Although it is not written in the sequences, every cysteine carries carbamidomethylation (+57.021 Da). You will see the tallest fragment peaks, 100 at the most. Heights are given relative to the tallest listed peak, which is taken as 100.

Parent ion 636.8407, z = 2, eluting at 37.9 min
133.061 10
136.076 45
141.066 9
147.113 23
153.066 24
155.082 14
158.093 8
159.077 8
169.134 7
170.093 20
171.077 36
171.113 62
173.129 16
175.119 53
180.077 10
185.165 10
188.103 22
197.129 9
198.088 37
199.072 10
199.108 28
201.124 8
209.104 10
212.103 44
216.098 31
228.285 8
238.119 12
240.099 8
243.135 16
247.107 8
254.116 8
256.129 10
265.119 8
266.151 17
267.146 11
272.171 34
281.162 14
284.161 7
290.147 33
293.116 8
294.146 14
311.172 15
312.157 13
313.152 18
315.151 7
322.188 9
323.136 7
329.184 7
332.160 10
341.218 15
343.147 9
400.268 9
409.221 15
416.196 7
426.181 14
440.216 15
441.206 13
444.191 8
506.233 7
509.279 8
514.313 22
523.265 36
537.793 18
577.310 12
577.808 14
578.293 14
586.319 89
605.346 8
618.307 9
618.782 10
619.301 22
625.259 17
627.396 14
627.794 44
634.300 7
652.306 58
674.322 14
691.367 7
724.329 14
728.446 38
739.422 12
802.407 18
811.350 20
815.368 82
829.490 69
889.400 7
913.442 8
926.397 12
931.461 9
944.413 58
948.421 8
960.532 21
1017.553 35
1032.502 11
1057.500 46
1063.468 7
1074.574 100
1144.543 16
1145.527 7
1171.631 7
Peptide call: TPGGMTTLNKPR
ID confidence: secure, 99%
Modifications: none
Molecular formula: C53H93N17O17S
Calculated monoisotopic mass: 1271.6656 Da
Precursor mass error: +1.0 ppm
Cleavages seen: 11 of 11
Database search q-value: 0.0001
Taxon: Bombyx mori
Precursor neutral mass: 1271.667 Da
Interpreted peaks: 158.093 [y1-NH3]; 171.113 [a2]; 175.119 [y1]; 199.108 [b2]; 212.103 [internal PGG]; 238.119 [b3-H2O]; 256.129 [b3]; 272.171 [y2]; 313.152 [b4]; 343.147 [internal PGGM]; 400.268 [y3]; 416.196 [a5]; 426.181 [b5-H2O]; 444.191 [b5]; 509.279 [y9²⁺]; 514.313 [y4]; 537.793 [y10²⁺]; 577.310 [y11-H2O²⁺]; 577.808 [y11-NH3²⁺]; 586.319 [y11²⁺]; 627.396 [y5]; 728.446 [y6]; 829.490 [y7]; 960.532 [y8]; 1017.553 [y9]; 1074.574 [y10]; 1171.631 [y11]
Probable co-eluting peptide: LGTGTDGENDHSVYGDDR, charge 3, m/z 636.61; its peaks: 290.147 [y2]; 329.184 [b4]; 625.259 [y5]; 724.329 [y6]; 948.421 [y8]

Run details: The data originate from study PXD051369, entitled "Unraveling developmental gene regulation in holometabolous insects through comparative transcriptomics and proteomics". organism=Bombyx mori. Conditions of this sample: material: whole animal; time: egg, freshly laid (white); stage: egg. Enzyme used for proteolysis: trypsin. For these measurements the instrument was Orbitrap Exploris 480 and fragmentation was done by HCD.